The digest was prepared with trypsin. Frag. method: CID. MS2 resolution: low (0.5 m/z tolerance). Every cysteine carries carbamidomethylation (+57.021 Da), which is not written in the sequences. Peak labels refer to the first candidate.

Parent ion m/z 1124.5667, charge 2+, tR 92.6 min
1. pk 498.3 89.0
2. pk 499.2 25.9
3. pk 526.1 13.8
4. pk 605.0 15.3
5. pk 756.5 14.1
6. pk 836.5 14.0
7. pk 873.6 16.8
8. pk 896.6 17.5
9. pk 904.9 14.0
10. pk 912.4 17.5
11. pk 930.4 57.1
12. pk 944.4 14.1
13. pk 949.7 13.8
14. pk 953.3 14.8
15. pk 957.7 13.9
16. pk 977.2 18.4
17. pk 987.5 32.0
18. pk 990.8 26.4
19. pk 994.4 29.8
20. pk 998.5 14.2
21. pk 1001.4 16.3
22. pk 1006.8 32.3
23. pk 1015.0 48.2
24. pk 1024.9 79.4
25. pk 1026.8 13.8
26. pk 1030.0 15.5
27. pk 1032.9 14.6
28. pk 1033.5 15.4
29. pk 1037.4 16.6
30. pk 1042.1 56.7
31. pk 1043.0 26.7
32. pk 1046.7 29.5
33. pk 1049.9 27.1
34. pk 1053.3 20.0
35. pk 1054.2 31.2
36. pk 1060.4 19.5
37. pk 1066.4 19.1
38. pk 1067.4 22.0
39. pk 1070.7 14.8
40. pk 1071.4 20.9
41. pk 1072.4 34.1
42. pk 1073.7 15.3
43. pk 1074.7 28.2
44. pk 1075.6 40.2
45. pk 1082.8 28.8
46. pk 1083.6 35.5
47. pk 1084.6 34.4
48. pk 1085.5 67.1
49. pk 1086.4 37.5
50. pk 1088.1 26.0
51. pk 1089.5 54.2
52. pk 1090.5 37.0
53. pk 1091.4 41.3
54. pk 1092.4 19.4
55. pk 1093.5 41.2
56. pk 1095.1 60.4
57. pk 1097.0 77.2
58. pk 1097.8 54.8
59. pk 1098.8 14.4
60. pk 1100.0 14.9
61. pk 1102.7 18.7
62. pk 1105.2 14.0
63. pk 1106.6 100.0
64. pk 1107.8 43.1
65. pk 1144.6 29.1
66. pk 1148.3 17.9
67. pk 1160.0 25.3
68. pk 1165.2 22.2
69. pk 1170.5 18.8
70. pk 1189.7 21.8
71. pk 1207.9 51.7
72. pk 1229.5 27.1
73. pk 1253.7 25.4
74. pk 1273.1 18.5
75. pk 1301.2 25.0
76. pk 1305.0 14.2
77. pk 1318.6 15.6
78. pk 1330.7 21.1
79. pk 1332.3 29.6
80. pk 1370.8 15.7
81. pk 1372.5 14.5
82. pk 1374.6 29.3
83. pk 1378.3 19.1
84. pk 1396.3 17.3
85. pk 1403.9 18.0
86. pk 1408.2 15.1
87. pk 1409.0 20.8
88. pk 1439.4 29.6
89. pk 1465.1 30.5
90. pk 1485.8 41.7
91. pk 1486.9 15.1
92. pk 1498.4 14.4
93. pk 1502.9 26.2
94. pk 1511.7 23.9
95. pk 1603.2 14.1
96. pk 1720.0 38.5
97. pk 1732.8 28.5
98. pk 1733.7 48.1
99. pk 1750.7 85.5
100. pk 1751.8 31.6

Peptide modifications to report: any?
The answer is no.

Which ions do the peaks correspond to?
[(498.3, "y_4"), (873.6, "y_7"), (930.4, "y_8"), (1093.5, "y_9"), (1370.8, "y_11"), (1485.8, "y_12"), (1720.0, "y_14"), (1024.9, "y_17 2+"), (1318.6, "b_11"), (1750.7, "b_15"), (912.4, "y_8-H2O"), (1732.8, "b_15-H2O"), (499.2, "y_4 M+1"), (1486.9, "y_12 M+1"), (1751.8, "b_15 M+1")]

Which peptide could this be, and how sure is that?
SILSQSFDYNYGDFIPILR [near certain]

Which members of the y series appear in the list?
y4, y7, y8, y9, y11, y12, y14 and y17.

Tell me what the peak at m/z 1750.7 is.
The peak at m/z 1750.7 is b_15: the first 15 residues (SILSQSFDYNYGDFI), charge 1+.

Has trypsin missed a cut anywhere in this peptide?
No.